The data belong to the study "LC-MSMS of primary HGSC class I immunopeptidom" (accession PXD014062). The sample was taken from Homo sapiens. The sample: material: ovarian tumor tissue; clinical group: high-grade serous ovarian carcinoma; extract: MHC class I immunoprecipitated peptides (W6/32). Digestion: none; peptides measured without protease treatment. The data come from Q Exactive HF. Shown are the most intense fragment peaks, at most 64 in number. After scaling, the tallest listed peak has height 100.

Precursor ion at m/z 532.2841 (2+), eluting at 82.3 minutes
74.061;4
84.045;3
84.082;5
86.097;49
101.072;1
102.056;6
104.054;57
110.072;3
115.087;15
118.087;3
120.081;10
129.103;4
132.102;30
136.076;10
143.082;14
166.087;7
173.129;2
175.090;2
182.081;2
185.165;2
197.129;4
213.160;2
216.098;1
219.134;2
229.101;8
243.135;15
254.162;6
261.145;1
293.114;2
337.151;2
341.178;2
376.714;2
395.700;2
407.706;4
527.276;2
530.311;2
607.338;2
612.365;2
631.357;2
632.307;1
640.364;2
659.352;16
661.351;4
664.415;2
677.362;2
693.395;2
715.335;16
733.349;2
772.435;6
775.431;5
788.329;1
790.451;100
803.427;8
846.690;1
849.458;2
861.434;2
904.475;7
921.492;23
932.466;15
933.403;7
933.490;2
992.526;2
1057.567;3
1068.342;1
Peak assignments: 84.045 imm. E-H2O, 86.097 imm. L/I, 102.056 imm. E, 104.054 imm. M, 115.087 a2, 132.102 y1, 136.076 imm. Y, 143.082 b2, 229.101 internal MP, 243.135 y2-H2O, 254.162 internal PR, 261.145 y2, 293.114 internal YE, 527.276 b5, 530.311 internal PRIY, 612.365 a6, 640.364 b6, 659.352 internal PRIYE, 693.395 y5, 772.435 y6-H2O, 775.431 a7, 790.451 y6, 803.427 b7, 904.475 a8, 921.492 y7, 932.466 b8, 992.526 y8
What it could be:
1. AAMPRIYEL	0.99
Mods: none; Calculated monoisotopic mass: 1062.5532 Da; Matched intensity: 78%; Bond coverage: 8 of 8; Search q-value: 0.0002; Precursor neutral mass: 1062.554 Da; Order not fixed by the main ion series: none